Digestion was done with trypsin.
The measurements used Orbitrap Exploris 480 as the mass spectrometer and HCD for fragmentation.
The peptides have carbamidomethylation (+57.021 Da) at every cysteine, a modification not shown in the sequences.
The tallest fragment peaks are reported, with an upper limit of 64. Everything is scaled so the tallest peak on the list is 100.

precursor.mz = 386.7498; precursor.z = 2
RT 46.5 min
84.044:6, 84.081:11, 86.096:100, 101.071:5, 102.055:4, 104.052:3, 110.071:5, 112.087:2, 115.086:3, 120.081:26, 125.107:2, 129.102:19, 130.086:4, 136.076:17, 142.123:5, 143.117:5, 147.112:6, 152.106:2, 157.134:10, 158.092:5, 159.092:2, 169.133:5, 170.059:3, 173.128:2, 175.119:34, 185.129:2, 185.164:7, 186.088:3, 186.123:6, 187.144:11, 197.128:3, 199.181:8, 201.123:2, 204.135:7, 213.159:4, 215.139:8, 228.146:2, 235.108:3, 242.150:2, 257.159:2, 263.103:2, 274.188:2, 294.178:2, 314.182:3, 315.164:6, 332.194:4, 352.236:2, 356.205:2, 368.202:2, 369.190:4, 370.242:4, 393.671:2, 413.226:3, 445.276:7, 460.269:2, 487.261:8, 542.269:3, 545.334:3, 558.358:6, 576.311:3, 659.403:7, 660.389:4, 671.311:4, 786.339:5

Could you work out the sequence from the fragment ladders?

Neutral precursor mass: 771.485 Da, from m/z 386.7498 at charge 2+.

y ladder from the C-terminus, baseline water + proton = 19.018:
y1 147.112: +128.094 = K
y2 204.135: +57.023 = G
y3 332.194: +128.059 = Q
y4 445.276: +113.082 = L/I
y5 558.358: +113.082 = L/I
y6 659.403: +101.045 = T
Between the last y ion and the whole peptide (MH+): 113.09 = L/I

The matching sequence is LTLLQGK, which has a calculated mass of 771.485 Da. The steps do not tell L from I, so the letters chosen there are not shown by the ladders.

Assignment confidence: firm
Marked peaks:
84.044,imm. Q-NH3
84.081,imm. K-NH3
86.096,imm. L/I
101.071,imm. Q
129.102,y1-H2O
130.086,y1-NH3
147.112,y1
186.123,y2-H2O
187.144,a2
197.128,b2-H2O
204.135,y2
215.139,b2
314.182,y3-H2O
315.164,y3-NH3
332.194,y3
445.276,y4
558.358,y5
659.403,y6